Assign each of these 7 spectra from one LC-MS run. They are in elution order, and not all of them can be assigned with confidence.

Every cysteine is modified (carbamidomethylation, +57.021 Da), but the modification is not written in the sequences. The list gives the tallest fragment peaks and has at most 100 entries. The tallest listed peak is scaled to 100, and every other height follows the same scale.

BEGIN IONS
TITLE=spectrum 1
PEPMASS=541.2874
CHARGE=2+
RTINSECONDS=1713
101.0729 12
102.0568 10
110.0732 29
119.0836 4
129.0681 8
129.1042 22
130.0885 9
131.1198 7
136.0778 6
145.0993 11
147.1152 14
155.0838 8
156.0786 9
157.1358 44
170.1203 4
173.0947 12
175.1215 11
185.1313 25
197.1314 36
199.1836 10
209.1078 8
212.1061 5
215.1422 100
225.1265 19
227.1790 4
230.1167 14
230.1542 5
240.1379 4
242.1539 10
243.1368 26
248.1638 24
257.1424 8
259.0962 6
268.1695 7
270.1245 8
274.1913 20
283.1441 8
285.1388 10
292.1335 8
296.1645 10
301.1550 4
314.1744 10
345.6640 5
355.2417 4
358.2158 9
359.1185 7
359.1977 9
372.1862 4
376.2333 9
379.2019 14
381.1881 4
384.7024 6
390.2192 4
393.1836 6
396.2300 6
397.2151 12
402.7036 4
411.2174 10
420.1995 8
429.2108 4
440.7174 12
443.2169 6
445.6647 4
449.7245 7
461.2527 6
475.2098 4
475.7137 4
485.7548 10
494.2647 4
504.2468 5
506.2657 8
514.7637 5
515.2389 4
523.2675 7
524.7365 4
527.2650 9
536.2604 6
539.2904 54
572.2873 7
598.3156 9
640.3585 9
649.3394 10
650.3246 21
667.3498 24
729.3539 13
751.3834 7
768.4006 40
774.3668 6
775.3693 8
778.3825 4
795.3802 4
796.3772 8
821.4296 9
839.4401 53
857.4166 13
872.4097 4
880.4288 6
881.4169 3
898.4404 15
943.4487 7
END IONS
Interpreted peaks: {"101.0729": "Q immonium", "102.0568": "a1", "129.1042": "y1-H2O", "130.0885": "y1-NH3", "136.0778": "Y immonium", "145.0993": "internal AT-CO", "147.1152": "y1", "155.0838": "internal AT-H2O", "157.1358": "internal LA-CO", "173.0947": "internal AT", "185.1313": "internal LA", "212.1061": "internal TQ-H2O", "215.1422": "a2", "225.1265": "b2-H2O", "230.1167": "internal TQ", "230.1542": "y2-H2O", "243.1368": "b2", "248.1638": "y2", "283.1441": "internal ATQ-H2O", "292.1335": "internal QY", "296.1645": "b3-H2O", "301.1550": "internal ATQ", "314.1744": "b3", "358.2158": "y3-H2O", "359.1977": "y3-NH3", "384.7024": "y6++", "393.1836": "internal TQY", "397.2151": "b4-H2O", "411.2174": "y7-H2O++", "539.2904": "y4", "649.3394": "y5-H2O", "650.3246": "y5-NH3", "667.3498": "y5", "768.4006": "y6", "821.4296": "y7-H2O", "839.4401": "y7"}
Proposed peptide: ELATQYQTK, 99%

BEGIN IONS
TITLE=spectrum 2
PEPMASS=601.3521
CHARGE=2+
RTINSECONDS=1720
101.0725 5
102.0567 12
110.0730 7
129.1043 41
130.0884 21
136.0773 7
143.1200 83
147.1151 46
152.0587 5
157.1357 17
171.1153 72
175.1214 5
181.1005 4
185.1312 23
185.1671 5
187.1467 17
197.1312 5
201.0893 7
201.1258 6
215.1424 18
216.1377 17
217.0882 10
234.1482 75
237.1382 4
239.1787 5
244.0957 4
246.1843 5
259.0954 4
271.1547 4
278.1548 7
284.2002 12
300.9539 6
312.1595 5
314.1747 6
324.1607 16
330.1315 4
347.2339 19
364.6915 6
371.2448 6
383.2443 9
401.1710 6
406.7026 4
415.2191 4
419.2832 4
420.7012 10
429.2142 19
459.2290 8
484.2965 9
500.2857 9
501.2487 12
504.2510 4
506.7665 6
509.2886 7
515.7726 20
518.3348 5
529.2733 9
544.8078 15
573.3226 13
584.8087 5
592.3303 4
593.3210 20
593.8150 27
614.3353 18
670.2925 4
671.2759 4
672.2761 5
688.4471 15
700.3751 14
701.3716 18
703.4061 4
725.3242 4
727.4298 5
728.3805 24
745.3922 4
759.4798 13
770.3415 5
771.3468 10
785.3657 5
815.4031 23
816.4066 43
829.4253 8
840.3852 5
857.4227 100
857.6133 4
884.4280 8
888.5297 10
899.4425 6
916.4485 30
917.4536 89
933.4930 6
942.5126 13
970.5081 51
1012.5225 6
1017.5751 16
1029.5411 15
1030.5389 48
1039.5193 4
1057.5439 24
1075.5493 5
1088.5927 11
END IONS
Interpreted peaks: {"102.0567": "E immonium", "129.1043": "y1-H2O", "130.0884": "y1-NH3", "147.1151": "y1", "157.1357": "a2", "185.1312": "b2", "314.1747": "b3", "371.2448": "y8-H2O++", "500.2857": "y10-H2O++", "509.2886": "y10++", "518.3348": "y5", "544.8078": "y11++", "688.4471": "y7", "759.4798": "y8", "888.5297": "y9", "1017.5751": "y10", "1088.5927": "y11"}
Proposed peptide: IAEEAGLATAKK, 90%
Another precursor seems to contribute: NRTELNEISK, charge 2, m/z 602.33; its peaks: y2 234.1482, b2 271.1547, y3 347.2339, b4 501.2487, b5 614.3353, y6 703.4061, b6 728.3805, b7 857.4227, b8 970.5081, b9 1057.5439

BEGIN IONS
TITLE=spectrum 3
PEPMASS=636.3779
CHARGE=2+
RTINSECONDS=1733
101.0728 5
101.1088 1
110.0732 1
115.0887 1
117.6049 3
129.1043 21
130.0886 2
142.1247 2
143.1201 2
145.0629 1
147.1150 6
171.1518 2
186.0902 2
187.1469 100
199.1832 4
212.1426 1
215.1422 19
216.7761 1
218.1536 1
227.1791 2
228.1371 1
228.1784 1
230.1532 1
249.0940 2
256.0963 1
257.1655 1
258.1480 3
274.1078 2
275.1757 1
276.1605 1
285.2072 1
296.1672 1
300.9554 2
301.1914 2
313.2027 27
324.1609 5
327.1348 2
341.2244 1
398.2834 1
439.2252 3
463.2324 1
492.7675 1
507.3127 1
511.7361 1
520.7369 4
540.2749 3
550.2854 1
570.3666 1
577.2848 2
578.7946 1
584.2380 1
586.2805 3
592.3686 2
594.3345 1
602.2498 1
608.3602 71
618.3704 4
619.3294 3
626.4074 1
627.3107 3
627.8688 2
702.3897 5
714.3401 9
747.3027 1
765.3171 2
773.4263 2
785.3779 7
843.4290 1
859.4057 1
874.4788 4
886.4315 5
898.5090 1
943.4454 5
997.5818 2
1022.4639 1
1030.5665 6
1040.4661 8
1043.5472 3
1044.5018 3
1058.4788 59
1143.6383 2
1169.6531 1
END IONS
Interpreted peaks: {"101.0728": "Q immonium", "101.1088": "a1", "129.1043": "y1-H2O", "130.0886": "y1-NH3", "147.1150": "y1", "257.1655": "y2-H2O", "258.1480": "y2-NH3", "275.1757": "y2", "398.2834": "b4", "570.3666": "b6", "627.8688": "prec-NH3++", "702.3897": "y7", "773.4263": "y8", "874.4788": "y9", "898.5090": "b10", "997.5818": "b11", "1030.5665": "y11", "1143.6383": "y12"}
Proposed peptide: KIGVTAPSSGVQK, 90%

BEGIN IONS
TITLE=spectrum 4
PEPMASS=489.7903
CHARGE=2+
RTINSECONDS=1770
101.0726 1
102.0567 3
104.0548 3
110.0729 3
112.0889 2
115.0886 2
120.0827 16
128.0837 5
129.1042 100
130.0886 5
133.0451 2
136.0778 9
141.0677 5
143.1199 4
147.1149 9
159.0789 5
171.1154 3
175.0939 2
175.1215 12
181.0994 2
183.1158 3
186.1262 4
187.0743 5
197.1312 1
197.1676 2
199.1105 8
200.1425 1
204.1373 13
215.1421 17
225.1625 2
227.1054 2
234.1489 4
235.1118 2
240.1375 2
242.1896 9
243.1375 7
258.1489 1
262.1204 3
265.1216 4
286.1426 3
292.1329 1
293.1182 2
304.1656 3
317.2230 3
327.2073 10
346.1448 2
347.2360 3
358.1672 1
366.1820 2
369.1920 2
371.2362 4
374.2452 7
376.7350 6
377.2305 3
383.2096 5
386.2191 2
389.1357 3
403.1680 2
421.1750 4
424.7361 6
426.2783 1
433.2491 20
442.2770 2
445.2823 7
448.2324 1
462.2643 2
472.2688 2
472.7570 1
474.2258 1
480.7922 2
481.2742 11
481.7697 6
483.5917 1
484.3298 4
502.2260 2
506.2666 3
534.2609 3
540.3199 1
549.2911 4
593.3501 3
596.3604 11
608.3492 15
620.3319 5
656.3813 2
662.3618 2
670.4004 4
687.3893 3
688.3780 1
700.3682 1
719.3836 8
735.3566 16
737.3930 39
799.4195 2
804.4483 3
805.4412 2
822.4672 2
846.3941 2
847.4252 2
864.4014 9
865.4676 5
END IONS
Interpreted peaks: {"102.0567": "E immonium", "129.1042": "y1-H2O", "130.0886": "y1-NH3", "136.0778": "Y immonium", "147.1149": "y1", "186.1262": "y2-H2O", "204.1373": "y2", "225.1625": "b2-NH3", "242.1896": "b2", "292.1329": "internal YAG", "317.2230": "y3", "371.2362": "b3", "374.2452": "y4", "421.1750": "internal EYAG", "424.7361": "y8-NH3++", "433.2491": "y8++", "445.2823": "y5", "481.2742": "prec-NH3++", "608.3492": "y6", "662.3618": "b6", "719.3836": "y7-H2O", "737.3930": "y7"}
Proposed peptide: LKEYAGIGK, 99%

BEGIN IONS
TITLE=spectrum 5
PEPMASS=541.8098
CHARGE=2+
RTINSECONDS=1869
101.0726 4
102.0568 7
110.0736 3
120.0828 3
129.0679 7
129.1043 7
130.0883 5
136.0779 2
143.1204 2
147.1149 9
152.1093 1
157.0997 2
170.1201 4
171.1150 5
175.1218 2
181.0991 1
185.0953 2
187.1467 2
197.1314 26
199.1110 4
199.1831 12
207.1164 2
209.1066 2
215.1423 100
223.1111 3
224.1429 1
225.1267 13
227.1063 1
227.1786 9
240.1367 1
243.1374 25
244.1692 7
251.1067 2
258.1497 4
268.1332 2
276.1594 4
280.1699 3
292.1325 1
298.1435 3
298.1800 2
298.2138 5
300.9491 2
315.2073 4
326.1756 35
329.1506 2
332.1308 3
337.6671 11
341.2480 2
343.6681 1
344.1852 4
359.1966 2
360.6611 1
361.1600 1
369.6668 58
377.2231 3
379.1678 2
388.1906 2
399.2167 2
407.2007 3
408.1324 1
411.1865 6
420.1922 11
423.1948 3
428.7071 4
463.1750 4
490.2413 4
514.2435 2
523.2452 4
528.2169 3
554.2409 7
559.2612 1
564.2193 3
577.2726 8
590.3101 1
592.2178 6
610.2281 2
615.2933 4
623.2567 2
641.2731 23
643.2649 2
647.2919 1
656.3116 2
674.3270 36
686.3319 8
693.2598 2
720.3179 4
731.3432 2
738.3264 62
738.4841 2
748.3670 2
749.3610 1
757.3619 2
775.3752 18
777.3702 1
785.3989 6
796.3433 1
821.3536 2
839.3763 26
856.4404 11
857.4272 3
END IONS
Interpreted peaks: {"110.0736": "H immonium", "175.1218": "y1", "199.1831": "a2", "227.1786": "b2", "298.2138": "b3", "343.6681": "y6++", "399.2167": "y3", "514.2435": "y4", "615.2933": "y5", "686.3319": "y6", "785.3989": "y7", "856.4404": "y8"}
Proposed peptide: LLAVATDSHR, 90%
Another precursor seems to contribute: EITPSM[Oxidation]MEK, charge 2, m/z 541.26; its peaks: y1 147.1149, b2 243.1374, y2 276.1594, b3 344.1852, y3 407.2007, y4 554.2409, y5 641.2731, y6 738.3264, y7 839.3763

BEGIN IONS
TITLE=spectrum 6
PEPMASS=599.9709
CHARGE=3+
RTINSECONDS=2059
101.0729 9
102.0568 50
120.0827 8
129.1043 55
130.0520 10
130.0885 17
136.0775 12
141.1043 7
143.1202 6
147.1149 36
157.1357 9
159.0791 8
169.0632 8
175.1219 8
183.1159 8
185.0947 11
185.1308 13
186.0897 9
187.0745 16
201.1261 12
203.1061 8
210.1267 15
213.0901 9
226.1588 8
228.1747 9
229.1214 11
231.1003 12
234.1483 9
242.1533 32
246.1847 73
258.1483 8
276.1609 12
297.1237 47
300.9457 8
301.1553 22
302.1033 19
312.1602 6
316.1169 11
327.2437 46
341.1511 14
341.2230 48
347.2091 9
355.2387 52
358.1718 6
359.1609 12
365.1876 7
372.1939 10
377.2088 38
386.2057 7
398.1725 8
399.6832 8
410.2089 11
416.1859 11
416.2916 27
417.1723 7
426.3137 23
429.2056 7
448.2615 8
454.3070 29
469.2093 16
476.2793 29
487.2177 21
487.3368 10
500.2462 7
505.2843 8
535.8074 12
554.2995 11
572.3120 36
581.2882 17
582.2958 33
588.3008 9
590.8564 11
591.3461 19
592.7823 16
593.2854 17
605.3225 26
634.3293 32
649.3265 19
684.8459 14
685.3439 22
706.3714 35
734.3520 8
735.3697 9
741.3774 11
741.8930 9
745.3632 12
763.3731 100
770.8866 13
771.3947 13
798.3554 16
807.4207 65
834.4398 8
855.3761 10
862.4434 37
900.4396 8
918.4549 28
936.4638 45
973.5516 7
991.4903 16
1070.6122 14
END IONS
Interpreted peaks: {"102.0568": "E immonium", "120.0827": "F immonium", "129.1043": "y1-H2O", "130.0885": "y1-NH3", "147.1149": "y1", "183.1159": "b2-NH3", "258.1483": "y2-H2O", "276.1609": "y2", "316.1169": "internal GEE", "347.2091": "b3", "377.2088": "y3", "448.2615": "b4", "476.2793": "y4", "505.2843": "b5", "588.3008": "y5-NH3", "605.3225": "y5", "634.3293": "b6", "706.3714": "y6", "745.3632": "b7-H2O", "763.3731": "b7", "807.4207": "y7", "862.4434": "b8", "918.4549": "y8-H2O", "936.4638": "y8", "991.4903": "b9"}
Proposed peptide: KAFTGEEVETTEVTEK, 99%

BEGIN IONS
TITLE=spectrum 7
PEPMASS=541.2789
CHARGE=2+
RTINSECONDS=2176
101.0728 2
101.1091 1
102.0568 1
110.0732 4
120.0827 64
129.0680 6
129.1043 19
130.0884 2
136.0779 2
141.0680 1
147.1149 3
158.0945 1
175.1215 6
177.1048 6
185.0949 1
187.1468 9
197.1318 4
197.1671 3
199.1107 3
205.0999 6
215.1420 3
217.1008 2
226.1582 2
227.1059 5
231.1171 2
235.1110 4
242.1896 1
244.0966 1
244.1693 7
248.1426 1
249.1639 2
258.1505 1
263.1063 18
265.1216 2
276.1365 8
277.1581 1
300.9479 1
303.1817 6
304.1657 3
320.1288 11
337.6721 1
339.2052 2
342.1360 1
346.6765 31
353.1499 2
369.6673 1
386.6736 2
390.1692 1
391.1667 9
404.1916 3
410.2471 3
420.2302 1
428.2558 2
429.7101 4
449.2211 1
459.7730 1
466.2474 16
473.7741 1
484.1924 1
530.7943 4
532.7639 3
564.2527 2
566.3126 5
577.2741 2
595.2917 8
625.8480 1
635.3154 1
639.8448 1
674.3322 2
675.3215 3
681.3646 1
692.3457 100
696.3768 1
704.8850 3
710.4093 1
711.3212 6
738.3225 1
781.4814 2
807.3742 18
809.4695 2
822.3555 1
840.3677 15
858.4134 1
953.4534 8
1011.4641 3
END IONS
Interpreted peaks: -
Proposed peptide: unassigned

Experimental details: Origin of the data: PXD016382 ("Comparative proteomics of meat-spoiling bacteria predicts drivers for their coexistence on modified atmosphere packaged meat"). The sample: material: bacterial cells; medium: meat simulation medium; time: exponential growth phase. enzyme=trypsin. Acquisition: HCD on Q Exactive HF-X.